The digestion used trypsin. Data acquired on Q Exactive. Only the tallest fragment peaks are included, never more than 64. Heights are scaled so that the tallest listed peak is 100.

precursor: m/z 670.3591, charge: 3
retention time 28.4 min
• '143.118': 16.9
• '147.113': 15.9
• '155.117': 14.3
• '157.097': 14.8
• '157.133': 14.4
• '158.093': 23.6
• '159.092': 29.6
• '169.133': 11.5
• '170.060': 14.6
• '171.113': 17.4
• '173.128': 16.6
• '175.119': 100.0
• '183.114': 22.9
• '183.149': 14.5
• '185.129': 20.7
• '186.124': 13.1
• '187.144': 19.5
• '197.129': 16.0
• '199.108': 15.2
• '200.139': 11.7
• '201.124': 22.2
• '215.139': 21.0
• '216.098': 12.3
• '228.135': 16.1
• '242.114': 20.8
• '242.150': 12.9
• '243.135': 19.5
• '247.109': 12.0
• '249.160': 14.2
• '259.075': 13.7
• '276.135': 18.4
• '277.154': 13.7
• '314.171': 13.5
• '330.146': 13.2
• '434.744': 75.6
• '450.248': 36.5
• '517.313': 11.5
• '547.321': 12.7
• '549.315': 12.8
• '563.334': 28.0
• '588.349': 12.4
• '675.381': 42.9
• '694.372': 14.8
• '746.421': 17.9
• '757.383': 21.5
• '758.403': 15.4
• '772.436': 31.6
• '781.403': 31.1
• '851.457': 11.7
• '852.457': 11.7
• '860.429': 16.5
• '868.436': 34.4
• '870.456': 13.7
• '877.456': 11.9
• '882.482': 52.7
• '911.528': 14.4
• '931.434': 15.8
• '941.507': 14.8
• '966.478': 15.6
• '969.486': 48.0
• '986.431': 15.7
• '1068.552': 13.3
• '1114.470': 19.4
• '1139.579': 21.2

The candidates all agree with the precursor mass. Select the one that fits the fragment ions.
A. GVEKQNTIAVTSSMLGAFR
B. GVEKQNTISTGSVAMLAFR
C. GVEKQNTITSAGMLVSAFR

Option A: GVEKQNTIAVTSSMLGAFR.

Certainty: 0.99
What each peak is: {"y1": 175.12, "y4": 450.25, "y5": 563.33, "y6": 694.37, "y7": 781.40, "y8": 868.44, "y9": 969.49, "y10": 1068.55, "y11": 1139.58, "b2": 157.10, "b7": 757.38, "b9": 941.51, "y1-17": 158.09, "b4-17^2": 199.11, "b8-18": 852.46, "internal LGA": 242.15, "internal GAF": 276.14}
Likely also present: QM[+15.9949]EEIRAEQMASATAGLR, 3+, precursor 669.99. Ions: y5 517.31, y6 588.35, y7 675.38, y8 746.42, y9 877.46